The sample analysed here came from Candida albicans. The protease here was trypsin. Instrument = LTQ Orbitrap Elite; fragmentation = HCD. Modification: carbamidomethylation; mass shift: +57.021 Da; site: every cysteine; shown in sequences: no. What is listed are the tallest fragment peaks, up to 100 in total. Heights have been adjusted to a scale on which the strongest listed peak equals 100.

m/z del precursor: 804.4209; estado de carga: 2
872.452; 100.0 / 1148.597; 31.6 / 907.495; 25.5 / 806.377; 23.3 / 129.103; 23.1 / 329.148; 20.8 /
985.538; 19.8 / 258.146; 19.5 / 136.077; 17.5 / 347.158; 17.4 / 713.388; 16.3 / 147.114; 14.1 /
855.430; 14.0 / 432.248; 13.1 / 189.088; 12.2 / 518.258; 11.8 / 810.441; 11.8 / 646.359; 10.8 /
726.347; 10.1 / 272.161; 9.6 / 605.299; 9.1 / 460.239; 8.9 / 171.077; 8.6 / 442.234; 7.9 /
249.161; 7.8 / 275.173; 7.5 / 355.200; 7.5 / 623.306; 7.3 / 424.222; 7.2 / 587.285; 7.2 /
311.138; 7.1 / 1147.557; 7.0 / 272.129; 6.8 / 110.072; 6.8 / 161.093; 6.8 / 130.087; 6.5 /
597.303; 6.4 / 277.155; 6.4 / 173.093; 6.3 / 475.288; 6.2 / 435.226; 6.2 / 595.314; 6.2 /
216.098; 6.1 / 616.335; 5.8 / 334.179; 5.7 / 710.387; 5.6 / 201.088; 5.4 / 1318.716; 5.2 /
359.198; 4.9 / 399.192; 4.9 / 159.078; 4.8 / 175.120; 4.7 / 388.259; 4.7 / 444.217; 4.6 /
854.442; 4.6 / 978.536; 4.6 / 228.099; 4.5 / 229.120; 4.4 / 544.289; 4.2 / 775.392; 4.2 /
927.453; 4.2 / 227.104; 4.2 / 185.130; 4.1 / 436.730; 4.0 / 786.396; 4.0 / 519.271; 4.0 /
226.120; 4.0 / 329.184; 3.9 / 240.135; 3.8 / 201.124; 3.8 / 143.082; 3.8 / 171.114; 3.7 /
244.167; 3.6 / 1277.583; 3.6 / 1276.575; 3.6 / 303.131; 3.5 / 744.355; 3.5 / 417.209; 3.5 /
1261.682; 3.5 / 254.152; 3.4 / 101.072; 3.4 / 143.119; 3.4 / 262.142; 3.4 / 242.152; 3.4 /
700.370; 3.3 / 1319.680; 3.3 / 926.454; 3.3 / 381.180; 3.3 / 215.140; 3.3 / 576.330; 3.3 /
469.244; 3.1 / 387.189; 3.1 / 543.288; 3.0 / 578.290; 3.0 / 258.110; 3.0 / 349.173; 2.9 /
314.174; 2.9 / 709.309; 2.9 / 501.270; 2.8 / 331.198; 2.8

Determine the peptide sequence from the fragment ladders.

Given a precursor m/z of 804.4209 and a charge of 2+, the neutral mass equals 1606.827 Da.

y series, reading in from the C-terminus, initial value water plus a proton (19.018):
y1 147.114: +128.096 = K
y(n) 518.258: +371.144 = a gap (residues unknown)
y(n) 646.359: +128.101 = K
y(n) 775.392: +129.033 = E
y(n) 872.452: +97.060 = P
y(n) 985.538: +113.086 = L/I
y(n) 1148.597: +163.059 = Y
y(n) 1261.682: +113.085 = L/I
y(n) 1318.716: +57.034 = G
From the final y ion to the whole peptide (MH+): 289.12 = a gap (residues unknown)

b ladder (N-terminus first), start = proton (1.007):
b2 189.088: +188.081 = a mass that would fit G + M, or S + T
b4 347.158: +158.070 = a mass that would fit A + S, or G + T
b5 460.239: +113.081 = L/I
b6 623.306: +163.067 = Y

Given the precursor mass, the b ion at 189.088 and the y ion at 1318.716 break bonds that are 101.04 apart: T

Together the steps give [188.081]TGLYLPEK[371.144]K, with each open stretch written as its mass. Leu and Ile weigh the same, so both are written L.

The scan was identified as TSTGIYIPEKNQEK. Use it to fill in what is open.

The gap of 188.081 is TS, calculated 188.080.
The gap of 371.144 is NQE, calculated 371.144.
The whole peptide comes to 1606.820 Da, against 1606.827 measured.

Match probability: 99%
Fragment annotation:
* 147.114 = y1
* 518.258 = y4
* 646.359 = y5
* 775.392 = y6
* 872.452 = y7
* 436.730 = y7 2+
* 985.538 = y8
* 1148.597 = y9
* 1261.682 = y10
* 1318.716 = y11
* 710.387 = y12 2+
* 189.088 = b2
* 347.158 = b4
* 460.239 = b5
* 623.306 = b6
* 129.103 = y1-H2O
* 130.087 = y1-NH3
* 258.146 = y2-H2O
* 387.189 = y3-NH3
* 854.442 = y7-H2O
* 855.430 = y7-NH3
* 171.077 = b2-H2O
* 272.129 = b3-H2O
* 329.148 = b4-H2O
* 442.234 = b5-H2O
* 605.299 = b6-H2O
* 161.093 = a2
* 262.142 = a3
* 432.248 = a5
* 595.314 = a6
* 143.119 = int(GI-CO)
* 159.078 = int(TG)
* 171.114 = int(GI)
* 227.104 = int(PE)
* 249.161 = int(IY-CO)
* 254.152 = int(TGI-H2O)
* 258.110 = int(QE)
* 272.161 = int(TGI)
* 277.155 = int(IY)
* 334.179 = int(GIY)
* 355.200 = int(PEK)
* 435.226 = int(TGIY)
* 469.244 = int(PEKN)
* 597.303 = int(PEKNQ)
* 726.347 = int(PEKNQE)
* 101.072 = immonium Q
* 136.077 = immonium Y